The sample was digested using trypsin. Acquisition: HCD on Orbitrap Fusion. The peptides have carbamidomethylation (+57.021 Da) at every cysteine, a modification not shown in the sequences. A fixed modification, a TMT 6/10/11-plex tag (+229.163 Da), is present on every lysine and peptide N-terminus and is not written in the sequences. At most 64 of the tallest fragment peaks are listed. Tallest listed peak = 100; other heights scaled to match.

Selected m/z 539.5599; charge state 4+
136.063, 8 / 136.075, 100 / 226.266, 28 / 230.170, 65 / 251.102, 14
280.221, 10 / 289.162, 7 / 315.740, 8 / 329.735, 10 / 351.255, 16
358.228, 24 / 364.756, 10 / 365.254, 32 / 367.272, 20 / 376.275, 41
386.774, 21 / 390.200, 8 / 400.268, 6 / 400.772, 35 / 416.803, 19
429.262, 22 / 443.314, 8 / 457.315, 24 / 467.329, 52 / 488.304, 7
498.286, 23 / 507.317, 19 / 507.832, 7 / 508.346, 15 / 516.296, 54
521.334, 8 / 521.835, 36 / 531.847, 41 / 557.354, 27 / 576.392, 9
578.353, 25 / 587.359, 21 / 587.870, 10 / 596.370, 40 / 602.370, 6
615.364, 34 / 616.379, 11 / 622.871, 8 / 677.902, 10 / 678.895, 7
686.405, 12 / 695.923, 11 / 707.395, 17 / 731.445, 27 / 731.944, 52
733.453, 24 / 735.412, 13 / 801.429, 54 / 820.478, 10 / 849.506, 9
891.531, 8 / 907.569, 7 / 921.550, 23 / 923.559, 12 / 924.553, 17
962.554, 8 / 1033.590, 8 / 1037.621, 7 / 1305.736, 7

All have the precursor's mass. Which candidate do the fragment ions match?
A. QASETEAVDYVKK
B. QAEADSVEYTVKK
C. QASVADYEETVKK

The peptide is QASVADYEETVKK (C). Totals of matched b and y ions: 7 for A, 6 for B and 14 for C.

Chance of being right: 99%
Assignments: 376.275 (y_1+); 367.272 (y_2++); 416.803 (y_3++); 467.329 (y_4++); 531.847 (y_5++); 596.370 (y_6++); 677.902 (y_7++); 735.412 (y_8++); 358.228 (b_1+); 429.262 (b_2+); 516.296 (b_3+); 615.364 (b_4+); 686.405 (b_5+); 801.429 (b_6+); 587.359 (y_6-H2O++); 498.286 (b_3-H2O+); 488.304 (a_3+); 136.075 (imm(Y)); 230.170 (intact tag)